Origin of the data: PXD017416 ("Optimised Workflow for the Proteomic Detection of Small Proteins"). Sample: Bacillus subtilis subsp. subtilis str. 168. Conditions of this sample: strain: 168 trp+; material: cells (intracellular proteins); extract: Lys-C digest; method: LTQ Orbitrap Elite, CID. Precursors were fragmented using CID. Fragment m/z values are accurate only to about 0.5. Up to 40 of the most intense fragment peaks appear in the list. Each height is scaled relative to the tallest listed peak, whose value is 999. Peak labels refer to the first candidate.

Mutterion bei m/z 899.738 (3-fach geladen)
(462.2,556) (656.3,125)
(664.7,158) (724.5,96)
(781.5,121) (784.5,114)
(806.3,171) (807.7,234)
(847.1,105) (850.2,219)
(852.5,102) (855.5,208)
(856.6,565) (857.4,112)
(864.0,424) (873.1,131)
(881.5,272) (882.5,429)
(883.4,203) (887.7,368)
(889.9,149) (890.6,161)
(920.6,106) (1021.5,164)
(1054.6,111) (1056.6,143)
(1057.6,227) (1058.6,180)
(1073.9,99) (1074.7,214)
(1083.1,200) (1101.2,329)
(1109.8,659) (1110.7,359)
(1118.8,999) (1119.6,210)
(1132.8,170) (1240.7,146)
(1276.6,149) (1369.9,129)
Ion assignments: [(462.2, "y4"), (806.3, "y7 +C[Carbamidomethyl]LA"), (920.6, "y8 +N"), (1021.5, "y9 +T"), (1056.6, "b9"), (664.7, "b12^2 +SNA"), (889.9, "b16^2"), (1083.1, "b19^2 +NC[Carbamidomethyl]L"), (1118.8, "b20^2 +A"), (1240.7, "b22^2 +PF"), (1073.9, "b19-H2O^2")]
Candidate: YD[Carbamidomethyl]AANHDVISNASC[Carbamidomethyl]TTNC[Carbamidomethyl]LAPFAK
Estimated confidence: speculative
Other candidates: YDAANHD[Carbamidomethyl]VISNASC[Carbamidomethyl]TTNC[Carbamidomethyl]LAPFAK (speculative); YDAANH[Carbamidomethyl]DVISNASC[Carbamidomethyl]TTNC[Carbamidomethyl]LAPFAK (speculative)
Localization is not certain.
Precursor neutral mass: 2696.192 Da